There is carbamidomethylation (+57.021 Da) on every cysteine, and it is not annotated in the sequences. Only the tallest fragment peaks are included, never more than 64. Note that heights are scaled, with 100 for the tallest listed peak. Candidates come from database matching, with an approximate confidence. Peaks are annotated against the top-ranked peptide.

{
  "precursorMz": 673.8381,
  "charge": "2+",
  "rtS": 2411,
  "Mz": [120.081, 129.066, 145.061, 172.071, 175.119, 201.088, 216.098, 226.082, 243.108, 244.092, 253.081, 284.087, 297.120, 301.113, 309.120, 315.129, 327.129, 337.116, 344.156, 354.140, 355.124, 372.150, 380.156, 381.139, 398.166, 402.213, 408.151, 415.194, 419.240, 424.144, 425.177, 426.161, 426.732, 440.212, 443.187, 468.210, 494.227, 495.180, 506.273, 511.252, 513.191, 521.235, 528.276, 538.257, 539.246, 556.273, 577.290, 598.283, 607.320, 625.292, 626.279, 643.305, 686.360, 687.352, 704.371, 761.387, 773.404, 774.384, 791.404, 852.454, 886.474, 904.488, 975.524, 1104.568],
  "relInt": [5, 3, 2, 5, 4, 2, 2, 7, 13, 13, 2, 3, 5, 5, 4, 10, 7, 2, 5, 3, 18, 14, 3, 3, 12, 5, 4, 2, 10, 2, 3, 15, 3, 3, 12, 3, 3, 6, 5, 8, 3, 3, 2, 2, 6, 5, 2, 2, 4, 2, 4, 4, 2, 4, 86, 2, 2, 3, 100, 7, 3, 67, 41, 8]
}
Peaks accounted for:
120.08,F immonium
129.07,b2
172.07,int. GN
175.12,y1
201.09,int. EA
216.10,int. NE-CO
226.08,b3-NH3
243.11,b3
244.09,int. NE
297.12,int. NEA-H2O
301.11,int. GNE
315.13,int. NEA
344.16,a4
354.14,b4-H2O
355.12,b4-NH3
372.15,b4
402.21,y3-NH3
415.19,a5
419.24,y3
425.18,b5-H2O
426.16,b5-NH3
443.19,b5
506.27,y4
528.28,a6
538.26,b6-H2O
539.25,b6-NH3
556.27,b6
607.32,y5
625.29,b7-H2O
626.28,b7-NH3
643.31,b7
686.36,y6-H2O
687.35,y6-NH3
704.37,y6
774.38,y7-NH3
791.40,y7
886.47,y8-H2O
904.49,y8
975.52,y9
1104.57,y10
Peptide: AGNEALSPTSPFR (prob. 99%)
Formula: C58H91N17O20; Theoretical neutral mass: 1345.6626 Da; Mass error: -0.7 ppm; Intensity explained: 85%; Source protein: Proline and serine-rich protein 2 (PROSER2, Q86WR7); Protein positions: 206-218; Species: Homo sapiens; Residues whose order the peaks leave open: A1-G2, P11-F12

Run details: The sample analysed here came from Homo sapiens. The fragmentation method was HCD.